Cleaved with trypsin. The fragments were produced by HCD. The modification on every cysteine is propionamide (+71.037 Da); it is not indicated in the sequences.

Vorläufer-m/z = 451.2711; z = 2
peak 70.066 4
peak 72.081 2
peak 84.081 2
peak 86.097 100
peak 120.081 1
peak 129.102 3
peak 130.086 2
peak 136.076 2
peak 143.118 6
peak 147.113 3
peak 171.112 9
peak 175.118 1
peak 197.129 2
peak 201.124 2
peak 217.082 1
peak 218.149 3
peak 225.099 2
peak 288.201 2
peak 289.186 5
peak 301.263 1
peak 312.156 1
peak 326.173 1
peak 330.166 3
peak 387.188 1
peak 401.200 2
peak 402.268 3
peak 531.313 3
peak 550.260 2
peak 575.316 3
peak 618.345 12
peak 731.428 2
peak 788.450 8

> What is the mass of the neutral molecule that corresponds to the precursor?
Evaluating 2 × (m/z − 1.00728) gives 900.528 Da.

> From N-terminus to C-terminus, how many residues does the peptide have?
9 residues in total.

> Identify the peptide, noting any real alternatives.
LGLSELAAK - 0.99

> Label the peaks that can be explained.
- 147.11: y1 +K
- 218.15: y2 +A
- 289.19: y3 +A
- 402.27: y4 +L
- 531.31: y5 +E
- 618.35: y6 +S
- 731.43: y7 +L
- 788.45: y8 +G
- 171.11: b2 +LG
- 129.10: y1-H2O
- 130.09: y1-NH3
- 201.12: y2-NH3
- 143.12: a2
- 217.08: SE internal
- 312.16: LSE-H2O internal
- 330.17: LSE internal
- 387.19: GLSE internal
- 401.20: SELA internal
- 84.08: immonium K-NH3
- 86.10: immonium L/I